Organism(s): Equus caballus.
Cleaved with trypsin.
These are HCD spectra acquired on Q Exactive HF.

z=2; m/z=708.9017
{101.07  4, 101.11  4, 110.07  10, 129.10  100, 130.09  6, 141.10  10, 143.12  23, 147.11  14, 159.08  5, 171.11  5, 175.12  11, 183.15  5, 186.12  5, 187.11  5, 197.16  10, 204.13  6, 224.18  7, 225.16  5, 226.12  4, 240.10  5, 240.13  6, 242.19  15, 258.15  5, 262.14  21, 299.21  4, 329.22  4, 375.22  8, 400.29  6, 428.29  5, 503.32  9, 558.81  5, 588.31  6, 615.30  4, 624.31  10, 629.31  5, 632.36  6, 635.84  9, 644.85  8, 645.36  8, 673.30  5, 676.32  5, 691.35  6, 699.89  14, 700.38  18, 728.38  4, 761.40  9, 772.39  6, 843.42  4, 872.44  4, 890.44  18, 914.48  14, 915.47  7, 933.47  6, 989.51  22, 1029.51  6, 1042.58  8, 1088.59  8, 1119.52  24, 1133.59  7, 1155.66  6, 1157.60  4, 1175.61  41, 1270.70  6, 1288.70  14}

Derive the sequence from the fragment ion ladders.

Precursor at m/z 708.9017 and 2+, hence neutral mass 1415.789 Da.

Starting from water plus a proton (19.018), the y series reads from the C-terminus:
y1 147.11: +128.09 = K
y2 262.14: +115.03 = D
y3 375.22: +113.08 = L/I
y4 503.32: +128.10 = K
y5 632.36: +129.04 = E
y6 761.40: +129.04 = perhaps E
y7 890.44: +129.04 = E
y8 989.51: +99.07 = V
y9 1088.59: +99.08 = V
y10 1175.61: +87.02 = S
y11 1288.70: +113.09 = L/I
What remains between the final y ion and the whole peptide (MH+)? 128.10 = K

b-ion series, N-terminus onward, starting at 1.007 (a proton):
b2 242.19: +241.18 = a gap, perhaps K + L/I
b3 329.22: +87.03 = S
b4 428.29: +99.07 = V
b ion 914.48: +486.19 = a stretch of undetermined residues
b ion 1042.58: +128.10 = K
b ion 1155.66: +113.08 = L/I
b ion 1270.70: +115.04 = D
Between the last b ion and the whole peptide (MH+ - H2O): 128.09 = K

Together the steps give KLSVVE[129.04]EKLDK, with each open stretch written as its mass. L = Leu or Ile.

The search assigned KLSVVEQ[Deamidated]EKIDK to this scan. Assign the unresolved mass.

129.04 = Q[Deamidated] (calculated 129.043)
Whole peptide: calculated 1415.787 Da, measured 1415.789.

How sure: 99%
Peak labels: 101.11 = a1 | 129.10 = y1-H2O | 130.09 = y1-NH3 | 147.11 = y1 | 187.11 = internal-SV | 224.18 = b2-H2O | 225.16 = b2-NH3 | 240.13 = internal-EK-H2O | 242.19 = b2 | 258.15 = internal-EK | 262.14 = y2 | 329.22 = b3 | 375.22 = y3 | 400.29 = a4 | 428.29 = b4 | 503.32 = y4 | 588.31 = y10^2 | 632.36 = y5 | 635.84 = b11^2 | 644.85 = y11^2 | 699.89 = p-H2O^2 | 700.38 = p-NH3^2 | 761.40 = y6 | 872.44 = y7-H2O | 890.44 = y7 | 914.48 = b8 | 989.51 = y8 | 1042.58 = b9 | 1088.59 = y9 | 1155.66 = b10 | 1157.60 = y10-H2O | 1175.61 = y10 | 1270.70 = b11 | 1288.70 = y11